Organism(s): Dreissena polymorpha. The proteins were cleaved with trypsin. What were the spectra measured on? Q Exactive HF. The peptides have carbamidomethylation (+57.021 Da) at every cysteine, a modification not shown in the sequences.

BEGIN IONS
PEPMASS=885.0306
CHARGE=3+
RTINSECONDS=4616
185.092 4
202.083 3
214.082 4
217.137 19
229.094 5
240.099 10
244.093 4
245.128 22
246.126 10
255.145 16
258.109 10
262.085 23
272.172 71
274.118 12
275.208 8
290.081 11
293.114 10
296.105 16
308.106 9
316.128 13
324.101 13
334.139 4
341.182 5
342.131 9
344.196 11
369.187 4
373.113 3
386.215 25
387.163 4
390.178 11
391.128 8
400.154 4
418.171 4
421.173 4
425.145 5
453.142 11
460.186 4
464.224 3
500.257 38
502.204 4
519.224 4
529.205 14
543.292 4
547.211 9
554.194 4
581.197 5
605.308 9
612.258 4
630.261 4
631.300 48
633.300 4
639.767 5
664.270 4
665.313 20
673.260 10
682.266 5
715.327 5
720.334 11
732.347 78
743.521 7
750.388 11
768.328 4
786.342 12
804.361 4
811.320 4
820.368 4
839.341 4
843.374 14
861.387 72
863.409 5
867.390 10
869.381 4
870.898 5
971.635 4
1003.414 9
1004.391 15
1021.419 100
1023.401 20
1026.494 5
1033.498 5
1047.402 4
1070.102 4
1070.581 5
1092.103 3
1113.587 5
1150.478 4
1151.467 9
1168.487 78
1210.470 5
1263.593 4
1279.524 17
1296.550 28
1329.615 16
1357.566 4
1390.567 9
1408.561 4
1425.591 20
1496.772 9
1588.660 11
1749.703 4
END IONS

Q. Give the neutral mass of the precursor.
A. Computed: 2652.070 Da. Method: (m/z − 1.00728) × 3.

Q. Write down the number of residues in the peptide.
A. Its length is 22 residues.

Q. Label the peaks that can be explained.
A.
214.082,b3-H2O
229.094,internal NN
240.099,internal EQ-H2O
246.126,internal SW-CO
255.145,y2-NH3
258.109,internal EQ
262.085,internal TC
272.172,y2
274.118,internal SW
290.081,internal CE
293.114,internal YE
296.105,internal CY-CO
308.106,internal FC
316.128,internal WE
324.101,internal CY
369.187,y3-NH3
386.215,y3
390.178,a4
391.128,internal CET
418.171,b4
421.173,internal YEQ
453.142,internal CYE
460.186,internal SWEG
500.257,y4
502.204,y8-H2O^2+
519.224,a5
529.205,b5-H2O
547.211,b5
554.194,internal TCYE
631.300,y5
639.767,y10-H2O^2+
673.260,b7-H2O
715.327,y6-NH3
732.347,y6
786.342,b8-H2O
804.361,b8
843.374,y7-H2O
861.387,y7
1003.414,y8-H2O
1004.391,y8-NH3
1021.419,y8
1150.478,y9-H2O
1151.467,y9-NH3
1168.487,y9
1210.470,b11-H2O
1279.524,y10-NH3
1296.550,y10
1408.561,y11-NH3
1425.591,y11
1588.660,y12

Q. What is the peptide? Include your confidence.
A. GSSWEGSLTCYEQFCETMNNPR 0.99

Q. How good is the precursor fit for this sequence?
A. Calculated m/z 885.0299 implies an error of +0.8 ppm.

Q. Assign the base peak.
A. The ion observed at m/z 1021.419 is y8. It represents the last 8 residues (CETMNNPR), charge 1+.